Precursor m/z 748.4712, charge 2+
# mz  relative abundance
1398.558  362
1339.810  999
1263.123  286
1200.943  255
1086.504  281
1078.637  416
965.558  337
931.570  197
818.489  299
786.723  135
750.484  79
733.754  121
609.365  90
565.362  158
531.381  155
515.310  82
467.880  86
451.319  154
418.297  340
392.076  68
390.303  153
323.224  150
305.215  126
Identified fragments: {"305.215": "cleaved tag", "390.303": "a1", "418.297": "b1", "451.319": "y1", "531.381": "b2", "565.362": "y2", "818.489": "b5", "931.570": "b6", "965.558": "y6", "1078.637": "y7"}
Putative peptide: (+304.21)-LITDALNK(+304.21), probability 99%
PTMs: a TMTpro tag on the N-terminus and a TMTpro tag on K8 | Molecular formula: C55[13C]14H120N12[15N]4O19 | Theoretical neutral mass: 1494.9267 Da | Precursor mass error: +0.8 ppm | Matched intensity: 44% | Cleavages seen: 5 of 7 | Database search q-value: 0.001 | Protein: cGMP-dependent protein kinase 2 (PRKG2, Q13237) | Location: 158-165 | Taxon: Homo sapiens

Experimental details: Species: Homo sapiens. Experimental condition: run type: fraction series; extract: whole proteome (no phospho-enrichment); tmt channels: vehicle (DMSO) or ALK inhibitor (AL1), monoculture or coculture with fibroblasts, 4 replicates each; fraction: 23. Protein digestion was performed with trypsin. Instrument | Q Exactive.